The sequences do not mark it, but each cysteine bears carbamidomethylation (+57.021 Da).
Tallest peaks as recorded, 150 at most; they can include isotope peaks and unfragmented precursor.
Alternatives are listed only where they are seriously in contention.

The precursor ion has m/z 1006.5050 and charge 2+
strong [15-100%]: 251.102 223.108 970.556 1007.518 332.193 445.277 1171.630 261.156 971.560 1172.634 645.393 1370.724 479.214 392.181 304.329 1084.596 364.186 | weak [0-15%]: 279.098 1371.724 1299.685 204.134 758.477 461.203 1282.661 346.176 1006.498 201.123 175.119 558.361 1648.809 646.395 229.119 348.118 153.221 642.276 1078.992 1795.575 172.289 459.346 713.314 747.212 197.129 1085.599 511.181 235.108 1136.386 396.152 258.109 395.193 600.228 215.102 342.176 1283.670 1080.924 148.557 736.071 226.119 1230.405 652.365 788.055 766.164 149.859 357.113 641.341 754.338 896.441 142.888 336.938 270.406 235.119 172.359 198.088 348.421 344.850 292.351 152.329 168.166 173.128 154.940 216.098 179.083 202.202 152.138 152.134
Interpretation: SYIDYAQSNPDLSILAGGK
Certainty: 0.99
Lower-ranked matches: -
Formula: C89H138N22O31; Explained intensity: 72%; Backbone bonds with an ion: 15 of 18; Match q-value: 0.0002; Measured neutral mass: 2010.995 Da
Annotation: 173.128 is LS-CO internal; 198.088 is QS-H2O internal; 201.123 is LS internal; 204.134 is y2+; 216.098 is QS internal; 223.108 is a2+; 229.119 is ID internal; 235.108 is YA internal; 251.102 is b2+; 261.156 is y3+; 279.098 is DY internal; 332.193 is y4+; 346.176 is b3-H2O+; 364.186 is b3+; 392.181 is YID internal; 445.277 is y5+; 461.203 is b4-H2O+; 479.214 is b4+; 558.361 is y6+; 641.341 is y13-H2O++; 642.276 is b5+; 645.393 is y7+; 646.395 is y7+ M+1; 713.314 is b6+; 758.477 is y8+; 970.556 is y10+; 971.560 is y10+ M+1; 1006.498 is parent++; 1084.596 is y11+; 1085.599 is y11+ M+1; 1171.630 is y12+; 1172.634 is y12+ M+1; 1282.661 is y13-NH3+; 1283.670 is y13-NH3+ M+1; 1299.685 is y13+; 1370.724 is y14+; 1371.724 is y14+ M+1; 1648.809 is y16+

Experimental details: Digestion protease: trypsin. The spectra were recorded on Q Exactive.